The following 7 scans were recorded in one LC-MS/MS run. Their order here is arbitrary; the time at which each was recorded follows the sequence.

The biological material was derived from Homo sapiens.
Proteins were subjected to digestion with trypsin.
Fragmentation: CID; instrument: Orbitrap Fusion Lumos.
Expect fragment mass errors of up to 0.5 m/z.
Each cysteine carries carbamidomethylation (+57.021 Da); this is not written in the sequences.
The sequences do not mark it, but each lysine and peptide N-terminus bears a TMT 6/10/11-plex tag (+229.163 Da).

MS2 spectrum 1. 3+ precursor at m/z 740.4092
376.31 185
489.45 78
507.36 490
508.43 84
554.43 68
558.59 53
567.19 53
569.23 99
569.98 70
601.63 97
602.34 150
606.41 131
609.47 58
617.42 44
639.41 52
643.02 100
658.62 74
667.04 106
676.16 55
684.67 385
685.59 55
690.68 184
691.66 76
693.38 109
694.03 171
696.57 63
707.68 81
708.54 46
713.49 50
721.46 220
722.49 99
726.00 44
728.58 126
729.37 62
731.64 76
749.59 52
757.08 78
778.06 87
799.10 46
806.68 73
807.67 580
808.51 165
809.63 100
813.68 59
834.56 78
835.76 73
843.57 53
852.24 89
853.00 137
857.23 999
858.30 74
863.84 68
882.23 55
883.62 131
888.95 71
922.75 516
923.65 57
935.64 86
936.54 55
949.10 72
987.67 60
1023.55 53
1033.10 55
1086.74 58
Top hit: THVDILNDFTLDVMK
Chance of being right: 99%
Close rivals: none in contention
Ion assignments:
y1: 376.31
y2: 507.36
y3: 606.41
y4: 721.46
y5: 834.56
y6: 935.64
b8++: 569.23
b9++: 643.02
b10++: 693.38
b12++: 807.67
b13++: 857.23
b14++: 922.75
b10-H2O++: 684.67
y2 isotope: 508.43
y4 isotope: 722.49
y6 isotope: 936.54
tR = 137.8 min

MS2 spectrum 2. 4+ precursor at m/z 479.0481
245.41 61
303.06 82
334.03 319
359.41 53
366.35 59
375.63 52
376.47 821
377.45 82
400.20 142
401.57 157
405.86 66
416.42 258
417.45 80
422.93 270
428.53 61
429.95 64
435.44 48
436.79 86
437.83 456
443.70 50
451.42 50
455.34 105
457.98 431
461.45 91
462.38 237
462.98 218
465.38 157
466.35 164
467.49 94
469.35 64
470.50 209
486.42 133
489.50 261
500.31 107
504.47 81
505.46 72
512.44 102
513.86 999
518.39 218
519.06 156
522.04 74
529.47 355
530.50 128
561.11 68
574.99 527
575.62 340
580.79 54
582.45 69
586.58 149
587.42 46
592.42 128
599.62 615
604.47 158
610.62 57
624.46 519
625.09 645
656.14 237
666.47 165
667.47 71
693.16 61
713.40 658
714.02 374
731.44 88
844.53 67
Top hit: VKDAYLVHLIQR
Chance of being right: 99%
Close rivals: none in contention
Ion assignments:
y3: 416.42
y4: 529.47
y5: 666.47
y5++: 334.03
b3++: 401.57
b4++: 436.79
b5++: 518.39
b6++: 574.99
b7++: 624.46
b8++: 693.16
b9+++: 500.31
y3 isotope: 417.45
y4 isotope: 530.50
y5 isotope: 667.47
tR = 105.7 min

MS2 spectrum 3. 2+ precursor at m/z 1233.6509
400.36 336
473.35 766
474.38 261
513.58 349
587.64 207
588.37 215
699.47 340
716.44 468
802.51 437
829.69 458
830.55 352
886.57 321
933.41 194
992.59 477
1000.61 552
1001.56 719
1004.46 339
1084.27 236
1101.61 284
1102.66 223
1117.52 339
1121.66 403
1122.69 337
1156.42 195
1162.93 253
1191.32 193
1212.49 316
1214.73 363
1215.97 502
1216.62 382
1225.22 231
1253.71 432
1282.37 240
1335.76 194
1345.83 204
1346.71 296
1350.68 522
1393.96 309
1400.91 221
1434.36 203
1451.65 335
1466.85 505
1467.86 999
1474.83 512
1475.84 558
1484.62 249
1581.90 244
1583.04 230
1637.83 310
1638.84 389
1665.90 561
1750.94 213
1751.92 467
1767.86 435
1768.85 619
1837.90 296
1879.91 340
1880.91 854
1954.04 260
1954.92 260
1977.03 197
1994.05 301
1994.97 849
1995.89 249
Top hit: GIIWGEDTLMEYLENPK
Chance of being right: 99%
Close rivals: none in contention
Ion assignments:
y2: 473.35
y4: 716.44
y5: 829.69
y6: 992.59
y7: 1121.66
y10: 1466.85
y11: 1581.90
y13: 1767.86
y14: 1954.04
b2: 400.36
b4: 699.47
b7: 1000.61
b8: 1101.61
b9: 1214.73
b10: 1345.83
b11: 1474.83
b12: 1637.83
b13: 1750.94
b14: 1879.91
b15: 1994.05
b15-NH3: 1977.03
y2 isotope: 474.38
b8 isotope: 1102.66
y7 isotope: 1122.69
b11 isotope: 1475.84
y11 isotope: 1583.04
b12 isotope: 1638.84
y14 isotope: 1954.92
tR = 152.0 min

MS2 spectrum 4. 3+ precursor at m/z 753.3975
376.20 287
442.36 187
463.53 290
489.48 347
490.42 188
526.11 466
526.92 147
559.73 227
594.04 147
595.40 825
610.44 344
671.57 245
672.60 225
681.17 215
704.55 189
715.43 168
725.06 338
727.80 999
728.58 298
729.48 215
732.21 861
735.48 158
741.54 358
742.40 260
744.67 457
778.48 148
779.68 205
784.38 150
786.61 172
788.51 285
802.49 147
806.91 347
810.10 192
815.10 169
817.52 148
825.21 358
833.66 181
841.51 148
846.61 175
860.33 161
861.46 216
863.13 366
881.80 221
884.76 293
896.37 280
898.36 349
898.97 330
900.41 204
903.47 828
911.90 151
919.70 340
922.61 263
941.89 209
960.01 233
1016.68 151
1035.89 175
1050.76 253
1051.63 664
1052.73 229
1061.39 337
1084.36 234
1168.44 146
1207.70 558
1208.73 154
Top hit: LVDFEAMTAPGSEAFSK
Chance of being right: 99%
Close rivals: none in contention
Ion assignments:
y1: 376.20
y3: 610.44
y8: 1051.63
y8++: 526.11
b2: 442.36
b5: 833.66
b9: 1207.70
b12++: 725.06
b14++: 825.21
b15++: 898.36
b9-H2O++: 595.40
b4 or y12-H2O++: 704.55
y8 isotope: 1052.73
b9 isotope: 1208.73
tR = 131.9 min

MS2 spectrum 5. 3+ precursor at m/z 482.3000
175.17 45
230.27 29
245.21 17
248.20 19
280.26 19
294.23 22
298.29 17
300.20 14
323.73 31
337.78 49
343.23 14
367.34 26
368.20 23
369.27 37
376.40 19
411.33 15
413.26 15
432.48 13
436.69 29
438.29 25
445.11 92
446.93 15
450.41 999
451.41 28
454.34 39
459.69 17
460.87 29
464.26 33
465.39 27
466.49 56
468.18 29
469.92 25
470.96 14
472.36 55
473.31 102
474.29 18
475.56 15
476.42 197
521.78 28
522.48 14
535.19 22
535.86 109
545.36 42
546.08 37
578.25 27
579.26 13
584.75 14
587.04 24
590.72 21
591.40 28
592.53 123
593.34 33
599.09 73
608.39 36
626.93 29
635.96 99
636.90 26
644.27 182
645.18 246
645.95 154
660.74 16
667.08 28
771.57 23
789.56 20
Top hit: KSPEGLISR
Chance of being right: 95%
Close rivals: none in contention
Ion assignments:
y1: 175.17
y5: 545.36
b4++: 450.41
b6++: 535.86
b7++: 592.53
b8++: 635.96
parent-H2O+++: 476.42
tR = 54.0 min

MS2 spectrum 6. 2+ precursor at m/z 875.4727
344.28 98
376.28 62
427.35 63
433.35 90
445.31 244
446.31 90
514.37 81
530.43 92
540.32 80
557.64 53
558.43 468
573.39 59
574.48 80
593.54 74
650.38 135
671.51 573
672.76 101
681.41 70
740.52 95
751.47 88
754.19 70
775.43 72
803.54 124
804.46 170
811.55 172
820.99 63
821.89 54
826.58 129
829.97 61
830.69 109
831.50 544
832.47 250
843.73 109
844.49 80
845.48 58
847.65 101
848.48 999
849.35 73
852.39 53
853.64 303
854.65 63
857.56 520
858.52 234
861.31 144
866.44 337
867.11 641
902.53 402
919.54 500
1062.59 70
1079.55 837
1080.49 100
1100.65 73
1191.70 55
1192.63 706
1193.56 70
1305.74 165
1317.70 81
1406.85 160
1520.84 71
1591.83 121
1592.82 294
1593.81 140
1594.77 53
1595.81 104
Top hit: NTIICAPTGCGK
Chance of being right: 99%
Close rivals: none in contention
Ion assignments:
y1: 376.28
y2: 433.35
y3: 593.54
y4: 650.38
y5: 751.47
y6: 848.48
y7: 919.54
y8: 1079.55
y9: 1192.63
y10: 1305.74
y11: 1406.85
b1: 344.28
b2: 445.31
b3: 558.43
b4: 671.51
b5: 831.50
b6: 902.53
b8: 1100.65
b10: 1317.70
y8-NH3: 1062.59
b2-H2O: 427.35
a3: 530.43
a5: 803.54
parent-H2O++: 866.44
b2 isotope: 446.31
b5 isotope: 832.47
y6 isotope: 849.35
y8 isotope: 1080.49
y9 isotope: 1193.56
tR = 70.6 min

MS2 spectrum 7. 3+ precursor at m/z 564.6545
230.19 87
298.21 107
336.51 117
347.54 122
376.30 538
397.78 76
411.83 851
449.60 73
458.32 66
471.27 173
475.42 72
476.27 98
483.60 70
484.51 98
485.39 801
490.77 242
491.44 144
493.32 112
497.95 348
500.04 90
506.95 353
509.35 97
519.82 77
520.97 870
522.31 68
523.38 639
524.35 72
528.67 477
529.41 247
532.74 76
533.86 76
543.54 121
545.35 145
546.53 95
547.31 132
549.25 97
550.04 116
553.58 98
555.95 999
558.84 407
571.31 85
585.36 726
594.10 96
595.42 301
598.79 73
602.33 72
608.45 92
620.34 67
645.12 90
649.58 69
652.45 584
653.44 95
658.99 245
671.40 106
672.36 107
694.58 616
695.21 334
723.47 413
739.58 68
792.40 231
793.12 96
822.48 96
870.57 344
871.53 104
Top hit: LDHVQFAEFK
Chance of being right: 99%
Close rivals: none in contention
Ion assignments:
y1: 376.30
y2: 523.38
y3: 652.45
y4: 723.47
y5: 870.57
y6++: 500.04
y7++: 549.25
b2: 458.32
b3: 595.42
b3++: 298.21
b4: 694.58
b5: 822.48
b5++: 411.83
b6++: 485.39
b7++: 520.97
b8++: 585.36
b9++: 658.99
parent-H2O+++: 558.84
y2 isotope: 524.35
y3 isotope: 653.44
y5 isotope: 871.53
tR = 107.8 min